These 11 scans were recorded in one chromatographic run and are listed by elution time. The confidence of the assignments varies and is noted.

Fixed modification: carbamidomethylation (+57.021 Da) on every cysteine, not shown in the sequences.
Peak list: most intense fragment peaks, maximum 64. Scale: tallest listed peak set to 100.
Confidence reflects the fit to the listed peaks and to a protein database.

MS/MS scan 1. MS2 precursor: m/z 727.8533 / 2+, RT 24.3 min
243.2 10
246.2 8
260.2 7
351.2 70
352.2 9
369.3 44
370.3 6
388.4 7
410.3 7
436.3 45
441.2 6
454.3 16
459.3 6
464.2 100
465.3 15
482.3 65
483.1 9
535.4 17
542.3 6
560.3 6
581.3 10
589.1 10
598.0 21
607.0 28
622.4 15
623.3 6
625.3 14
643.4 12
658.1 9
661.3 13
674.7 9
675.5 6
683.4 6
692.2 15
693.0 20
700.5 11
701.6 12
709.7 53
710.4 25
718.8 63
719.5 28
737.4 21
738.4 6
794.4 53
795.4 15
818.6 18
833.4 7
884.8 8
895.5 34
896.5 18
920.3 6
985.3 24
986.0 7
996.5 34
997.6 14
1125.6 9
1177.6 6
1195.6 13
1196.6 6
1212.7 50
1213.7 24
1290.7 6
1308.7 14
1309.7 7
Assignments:
260.2,y2
388.4,y3
535.4,y4
622.4,y5
737.4,y6
369.3,y6 2+
794.4,y7
895.5,y8
996.5,y9
1125.6,y10
1212.7,y11
607.0,y11 2+
243.2,b2
459.3,b4
560.3,b5
661.3,b6
833.4,b8
920.3,b9
1195.6,b11
1308.7,b12
598.0,y11-H2O 2+
441.2,b4-H2O
542.3,b5-H2O
643.4,b6-H2O
1177.6,b11-H2O
1290.7,b12-H2O
718.8,p-H2O 2+
623.3,y5 M+1
738.4,y6 M+1
795.4,y7 M+1
896.5,y8 M+1
997.6,y9 M+1
1196.6,b11 M+1
1213.7,y11 M+1
1309.7,b12 M+1
Possible peptides:
1. LESETTGN(+0.98)SFQIK 99%
Mods: deamidation on N8
Chemical formula: C62H99N15O25
Bond coverage: 11 of 12
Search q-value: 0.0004
Stretches of unproven order: L1-E2

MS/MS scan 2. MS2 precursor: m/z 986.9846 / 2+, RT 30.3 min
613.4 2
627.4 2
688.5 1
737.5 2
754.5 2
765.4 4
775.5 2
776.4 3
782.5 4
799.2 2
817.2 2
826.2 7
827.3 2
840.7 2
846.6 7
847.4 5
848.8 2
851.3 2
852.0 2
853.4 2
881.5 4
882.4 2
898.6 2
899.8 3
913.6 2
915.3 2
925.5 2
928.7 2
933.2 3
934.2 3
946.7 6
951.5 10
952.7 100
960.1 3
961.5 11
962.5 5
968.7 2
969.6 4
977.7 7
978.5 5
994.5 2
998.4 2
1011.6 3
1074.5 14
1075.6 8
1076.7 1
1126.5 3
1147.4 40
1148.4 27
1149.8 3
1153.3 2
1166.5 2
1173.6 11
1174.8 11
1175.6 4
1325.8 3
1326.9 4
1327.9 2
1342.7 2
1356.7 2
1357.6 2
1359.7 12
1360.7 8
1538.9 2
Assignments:
775.5,y7
846.6,y8
961.5,y9
1074.5,y10
1173.6,y11
1359.7,y12
613.4,b6
1011.6,b9
1126.5,b10
1538.9,b14
782.5,b7-NH3
881.5,b8-NH3
994.5,b9-NH3
847.4,y8 M+1
882.4,b8-NH3 M+1
962.5,y9 M+1
1075.6,y10 M+1
1360.7,y12 M+1
Possible peptides:
1. AAENNLWVIDAGHFGTEK selected as M+1 90%
2. AAENNLWVLDAGHFGTEK selected as M+1 10%
Mods: none
Chemical formula: C88H130N24O28
Bond coverage: 7 of 17
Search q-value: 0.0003
Stretches of unproven order: A1-L6, G12-F14, G15-K18

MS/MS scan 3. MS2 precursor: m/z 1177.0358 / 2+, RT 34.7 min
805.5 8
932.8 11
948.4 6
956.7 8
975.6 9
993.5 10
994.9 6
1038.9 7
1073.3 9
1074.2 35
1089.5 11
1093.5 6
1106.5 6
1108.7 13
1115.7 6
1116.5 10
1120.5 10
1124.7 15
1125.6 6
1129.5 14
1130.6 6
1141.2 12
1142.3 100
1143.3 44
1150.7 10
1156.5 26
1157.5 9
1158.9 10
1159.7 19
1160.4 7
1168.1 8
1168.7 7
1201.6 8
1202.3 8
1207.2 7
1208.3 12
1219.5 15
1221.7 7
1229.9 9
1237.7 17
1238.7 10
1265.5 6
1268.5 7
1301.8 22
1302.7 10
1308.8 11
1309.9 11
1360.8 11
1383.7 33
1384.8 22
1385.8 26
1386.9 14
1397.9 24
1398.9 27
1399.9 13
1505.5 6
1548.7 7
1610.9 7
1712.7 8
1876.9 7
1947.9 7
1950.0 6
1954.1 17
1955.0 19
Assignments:
805.5,y9
993.5,y11
1124.7,y12
1237.7,y13
1712.7,y17
1954.1,y20
1108.7,y22 2+
1116.5,b10
1229.9,b11
1360.8,b12
1548.7,b14
1876.9,b18
1947.9,b19
975.6,y11-H2O
1106.5,y12-H2O
1201.6,a11
1168.1,p-H2O 2+
1125.6,y12 M+1
1238.7,y13 M+1
1955.0,y20 M+1
Possible peptides:
1. HFN(+0.98)AGIAECDLMGMSAGLATTGK 80%

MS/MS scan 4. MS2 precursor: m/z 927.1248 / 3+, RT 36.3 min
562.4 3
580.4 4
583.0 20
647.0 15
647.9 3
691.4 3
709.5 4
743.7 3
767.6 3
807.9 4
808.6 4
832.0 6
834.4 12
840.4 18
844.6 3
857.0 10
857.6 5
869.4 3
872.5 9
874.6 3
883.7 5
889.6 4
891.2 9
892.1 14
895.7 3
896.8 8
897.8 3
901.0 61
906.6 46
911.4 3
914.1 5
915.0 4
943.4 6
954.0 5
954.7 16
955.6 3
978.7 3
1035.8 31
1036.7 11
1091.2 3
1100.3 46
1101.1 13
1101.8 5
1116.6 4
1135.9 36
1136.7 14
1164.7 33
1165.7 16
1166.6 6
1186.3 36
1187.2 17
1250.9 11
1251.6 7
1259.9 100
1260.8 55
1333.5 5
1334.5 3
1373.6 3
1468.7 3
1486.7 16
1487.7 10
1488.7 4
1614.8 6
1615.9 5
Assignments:
954.7,y8
1164.7,y10
583.0,y10 2+
647.0,y11 2+
767.6,y13 2+
832.0,y14 2+
896.8,y15 2+
954.0,y16 2+
1035.8,y17 2+
1100.3,y18 2+
1135.9,y19 2+
1186.3,y20 2+
1259.9,y21 2+
840.4,y21 3+
1333.5,y22 2+
580.4,b5
709.5,b6
872.5,b7
1116.6,b9
1373.6,b11
1486.7,b12
1614.8,b13
807.9,b13 2+
1250.9,y21-H2O 2+
834.4,y21-H2O 3+
562.4,b5-H2O
691.4,b6-H2O
1468.7,b12-H2O
955.6,y8 M+1
1165.7,y10 M+1
1487.7,b12 M+1
1615.9,b13 M+1
Possible peptides:
1. IFFTAEYDEEQLKPLYEMGEVVK selected as M+1 99%
Mods: none
Chemical formula: C129H192N26O40S
Bond coverage: 14 of 22
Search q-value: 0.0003
Stretches of unproven order: P14-L15, Y16-K23

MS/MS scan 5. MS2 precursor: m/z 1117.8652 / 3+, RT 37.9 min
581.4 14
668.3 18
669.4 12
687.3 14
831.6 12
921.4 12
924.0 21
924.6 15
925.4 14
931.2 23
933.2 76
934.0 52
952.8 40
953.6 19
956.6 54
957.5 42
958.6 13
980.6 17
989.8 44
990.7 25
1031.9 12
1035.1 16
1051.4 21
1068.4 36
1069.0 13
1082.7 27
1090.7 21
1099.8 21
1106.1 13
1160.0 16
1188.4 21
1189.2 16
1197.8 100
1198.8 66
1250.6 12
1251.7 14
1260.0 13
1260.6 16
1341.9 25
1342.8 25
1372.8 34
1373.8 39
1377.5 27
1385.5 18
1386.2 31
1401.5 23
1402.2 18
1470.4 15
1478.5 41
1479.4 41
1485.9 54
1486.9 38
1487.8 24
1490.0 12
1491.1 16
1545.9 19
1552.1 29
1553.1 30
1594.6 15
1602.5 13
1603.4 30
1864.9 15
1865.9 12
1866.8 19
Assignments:
581.4,y4
668.3,y5
831.6,y6
1377.5,y12
1864.9,y17
933.2,y17 2+
989.8,y18 2+
1197.8,y22 2+
956.6,b8
1372.8,b12
1485.9,b13
921.4,b17 2+
1051.4,b19 2+
1160.0,b21 2+
1188.4,b22 2+
1341.9,b25 2+
1385.5,b26 2+
1478.5,b27 2+
1552.1,b28 2+
1602.5,b29 2+
980.6,y18-H2O 2+
1082.7,a10
957.5,b8 M+1
1486.9,b13 M+1
1865.9,y17 M+1
Possible peptides:
1. TFTWAHIVPGYVLPTGTMQCGGGSYSWFTK selected as M+2 85%
Mods: only the fixed ones
Chemical formula: C156H221N37O42S2
Bond coverage: 14 of 29
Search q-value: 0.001
Stretches of unproven order: T1-V8, P9-V12, P14-T17, C20-G21, G23-S24

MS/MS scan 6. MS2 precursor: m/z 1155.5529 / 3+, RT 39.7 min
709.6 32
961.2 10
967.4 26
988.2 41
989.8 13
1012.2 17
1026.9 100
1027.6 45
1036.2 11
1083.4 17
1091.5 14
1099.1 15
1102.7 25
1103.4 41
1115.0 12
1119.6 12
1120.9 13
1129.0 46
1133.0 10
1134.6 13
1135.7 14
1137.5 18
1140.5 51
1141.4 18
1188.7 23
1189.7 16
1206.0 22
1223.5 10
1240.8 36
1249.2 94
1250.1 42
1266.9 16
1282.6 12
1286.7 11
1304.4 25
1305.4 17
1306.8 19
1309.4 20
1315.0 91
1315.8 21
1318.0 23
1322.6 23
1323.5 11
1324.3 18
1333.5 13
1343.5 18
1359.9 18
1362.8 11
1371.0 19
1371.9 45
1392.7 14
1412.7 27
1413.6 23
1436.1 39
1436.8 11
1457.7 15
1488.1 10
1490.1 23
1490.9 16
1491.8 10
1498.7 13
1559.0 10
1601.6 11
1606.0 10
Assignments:
1091.5,y9
1188.7,y10
709.6,y12 2+
1026.9,y18 2+
1083.4,y19 2+
1140.5,y20 2+
1206.0,y21 2+
1249.2,y22 2+
1315.0,y23 2+
1436.1,y25 2+
1412.7,b12
967.4,b8 or b17 2+
1189.7,y10 M+1
1413.6,b12 M+1
Possible peptides:
1. DSEFDELMSMNLGADDYITKPYNTQILLAR selected as M+1 80%
2. DSEFDELMSMNLGADDYITKPYN(+0.98)TQILLAR 5%

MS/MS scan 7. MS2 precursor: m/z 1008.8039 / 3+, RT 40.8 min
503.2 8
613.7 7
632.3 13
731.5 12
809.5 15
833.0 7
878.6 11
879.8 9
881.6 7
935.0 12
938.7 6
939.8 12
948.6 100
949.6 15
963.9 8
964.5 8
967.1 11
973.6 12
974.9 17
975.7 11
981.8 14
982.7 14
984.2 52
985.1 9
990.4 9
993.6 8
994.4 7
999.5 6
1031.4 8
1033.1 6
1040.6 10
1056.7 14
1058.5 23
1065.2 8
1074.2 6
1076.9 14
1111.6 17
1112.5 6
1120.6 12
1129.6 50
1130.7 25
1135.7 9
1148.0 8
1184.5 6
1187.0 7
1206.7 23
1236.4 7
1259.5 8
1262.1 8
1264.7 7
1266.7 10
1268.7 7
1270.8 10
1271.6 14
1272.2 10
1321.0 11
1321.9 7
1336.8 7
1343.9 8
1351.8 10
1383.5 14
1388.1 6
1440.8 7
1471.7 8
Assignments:
503.2,y4
632.3,y5
731.5,y6
878.6,y7
1135.7,y9
1266.7,y10
948.6,y16 2+
984.2,y17 2+
1076.9,y18 2+
1120.6,y19 2+
1206.7,y21 2+
1321.0,y23 2+
1058.5,b10
1129.6,b11
1074.2,b20 2+
1148.0,b21 2+
1383.5,b25 2+
990.4,y8-NH3
1040.6,b10-H2O
1065.2,b20-H2O 2+
1111.6,b11-H2O or y19-H2O 2+
1130.7,b11 M+1
Possible peptides:
1. TVAIVEN(+0.98)GSWAPCSGDLMQEFVENELK 90%
Mods: deamidation on N7
Chemical formula: C131H202N32O46S2
Bond coverage: 13 of 26
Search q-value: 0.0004
Stretches of unproven order: T1-I4, V5-E6, N7-G8, P12-L17, Q19-E20, N24-E25, L26-K27

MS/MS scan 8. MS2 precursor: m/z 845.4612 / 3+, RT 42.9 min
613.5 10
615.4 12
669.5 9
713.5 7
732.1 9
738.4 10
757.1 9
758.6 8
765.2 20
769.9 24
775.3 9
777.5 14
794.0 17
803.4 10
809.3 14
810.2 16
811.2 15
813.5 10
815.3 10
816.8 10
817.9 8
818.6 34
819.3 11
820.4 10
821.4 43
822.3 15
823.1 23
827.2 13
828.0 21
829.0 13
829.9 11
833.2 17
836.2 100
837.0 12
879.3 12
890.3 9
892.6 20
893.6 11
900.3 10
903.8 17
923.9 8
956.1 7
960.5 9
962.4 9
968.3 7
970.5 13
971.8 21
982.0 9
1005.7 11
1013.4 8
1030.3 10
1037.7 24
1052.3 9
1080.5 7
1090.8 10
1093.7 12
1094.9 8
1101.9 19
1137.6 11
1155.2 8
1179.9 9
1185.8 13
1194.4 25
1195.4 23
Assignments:
777.5,y7
892.6,y8
1005.7,y9
613.5,b6
765.2,b14 2+
879.3,b16 2+
1037.7,b19 2+
1137.6,b21 2+
1194.4,b22 2+
1080.5,b10-H2O
893.6,y8 M+1
Possible peptides:
1. ALVITDKPLM(+15.99)EMGLLDGFLEALK selected as M+1 25%
2. ALVITDKPLMEM(+15.99)GLLDGFLEALK selected as M+1 20%

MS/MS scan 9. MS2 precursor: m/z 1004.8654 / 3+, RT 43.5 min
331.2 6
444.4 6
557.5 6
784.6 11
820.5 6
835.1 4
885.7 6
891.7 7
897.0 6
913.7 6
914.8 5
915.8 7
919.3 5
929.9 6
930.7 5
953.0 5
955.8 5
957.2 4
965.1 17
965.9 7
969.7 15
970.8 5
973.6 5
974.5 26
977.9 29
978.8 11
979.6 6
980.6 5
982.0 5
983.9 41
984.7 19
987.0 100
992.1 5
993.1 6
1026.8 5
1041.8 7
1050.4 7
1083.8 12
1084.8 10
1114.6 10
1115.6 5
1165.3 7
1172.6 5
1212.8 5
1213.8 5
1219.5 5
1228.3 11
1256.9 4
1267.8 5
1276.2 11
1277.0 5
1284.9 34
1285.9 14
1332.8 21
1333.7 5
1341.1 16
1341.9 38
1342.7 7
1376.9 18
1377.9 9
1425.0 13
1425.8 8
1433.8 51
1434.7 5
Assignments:
331.2,y3
444.4,y4
557.5,y5
784.6,y7
913.7,y8
1026.8,y9
1083.8,y10
1212.8,y11
1341.9,y12
965.1,b17 2+
1114.6,b20 2+
1228.3,b22 2+
1284.9,b23 2+
1341.1,b24 2+
1376.9,b25 2+
914.8,y8 M+1
1084.8,y10 M+1
1342.7,y12 M+1
Possible peptides:
1. IFHENMVSNVGEVLTEEGLENLIIALK selected as M+1 90%
Mods: none
Chemical formula: C134H219N33O43S
Bond coverage: 10 of 26
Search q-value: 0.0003
Stretches of unproven order: I1-T15, N21-L22, L26-K27

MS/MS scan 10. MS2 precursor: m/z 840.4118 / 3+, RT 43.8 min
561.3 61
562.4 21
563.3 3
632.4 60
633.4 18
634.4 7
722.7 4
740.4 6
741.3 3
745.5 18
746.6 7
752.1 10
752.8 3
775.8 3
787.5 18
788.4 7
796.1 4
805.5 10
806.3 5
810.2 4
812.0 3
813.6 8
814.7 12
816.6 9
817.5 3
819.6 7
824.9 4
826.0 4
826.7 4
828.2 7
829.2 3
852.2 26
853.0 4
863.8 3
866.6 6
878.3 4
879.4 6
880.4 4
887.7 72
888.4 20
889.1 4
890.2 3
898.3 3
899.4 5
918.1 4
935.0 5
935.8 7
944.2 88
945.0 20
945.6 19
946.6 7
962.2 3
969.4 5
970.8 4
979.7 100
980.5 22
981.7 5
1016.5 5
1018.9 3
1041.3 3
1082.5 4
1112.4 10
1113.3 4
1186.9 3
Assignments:
561.3,y5
632.4,y6
745.5,y7
816.6,y8
945.6,y9
1016.5,y10
740.4,b7
969.4,b10
1082.5,b11
752.1,b14 2+
787.5,b15 2+
852.2,b16 2+
887.7,b17 2+
944.2,b18 2+
979.7,b19 2+
1112.4,b22-H2O 2+
562.4,y5 M+1
633.4,y6 M+1
741.3,b7 M+1
746.6,y7 M+1
817.5,y8 M+1
946.6,y9 M+1
Possible peptides:
1. EGYGSFVSAALQEYAEALAPSVMK selected as M+1 90%
Mods: none
Chemical formula: C113H172N26O37S
Bond coverage: 9 of 23
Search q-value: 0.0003
Stretches of unproven order: E1-V7, S8-A10, Q12-Y14, P20-K24

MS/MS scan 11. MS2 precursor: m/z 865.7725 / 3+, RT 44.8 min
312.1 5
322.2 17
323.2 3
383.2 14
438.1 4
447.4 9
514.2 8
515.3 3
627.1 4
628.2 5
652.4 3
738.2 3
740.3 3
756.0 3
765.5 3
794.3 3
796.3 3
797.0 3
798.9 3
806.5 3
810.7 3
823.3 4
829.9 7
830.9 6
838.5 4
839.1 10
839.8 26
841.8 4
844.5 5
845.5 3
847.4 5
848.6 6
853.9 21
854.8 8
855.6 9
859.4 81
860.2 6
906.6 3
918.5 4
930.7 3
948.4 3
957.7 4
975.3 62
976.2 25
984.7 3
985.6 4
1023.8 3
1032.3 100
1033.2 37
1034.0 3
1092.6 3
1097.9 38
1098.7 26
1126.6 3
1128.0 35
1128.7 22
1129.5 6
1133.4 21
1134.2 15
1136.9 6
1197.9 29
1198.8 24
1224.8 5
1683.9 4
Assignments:
322.2,y2
652.4,y5
765.5,y6
447.4,y7 2+
975.3,y16 2+
1032.3,y17 2+
1097.9,y18 2+
1133.4,y19 2+
1197.9,y20 2+
798.9,y20 3+
855.6,b8
312.1,b3-NH3
514.2,b5-NH3
628.2,b6-NH3
383.2,b4-NH3 or y6 2+
1128.0,b20-H2O 2+ or b20-NH3 2+
859.4,p-H2O 3+
515.3,b5-NH3 M+1
Possible peptides:
1. QAEAMNPLFLLDEIDKLSQDFR selected as M+2 99%
Mods: none
Chemical formula: C115H181N29O37S
Bond coverage: 10 of 21
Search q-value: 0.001
Stretches of unproven order: Q1-A2, P7-L8, F9-D15, S18-D20, F21-R22

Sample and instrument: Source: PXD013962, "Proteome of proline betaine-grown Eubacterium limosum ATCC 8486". organism=Eubacterium limosum. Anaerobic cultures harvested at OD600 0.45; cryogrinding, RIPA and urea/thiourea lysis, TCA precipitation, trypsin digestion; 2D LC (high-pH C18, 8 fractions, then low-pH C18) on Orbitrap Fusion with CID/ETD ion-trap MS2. Sample conditions: strain: ATCC 8486; material: cells; medium: defined medium with 50 mM proline betaine; treatment: growth substrate proline betaine. Digestion: trypsin. The spectra were recorded on Orbitrap Fusion. Fragment masses are of low resolution, good to about 0.5 m/z.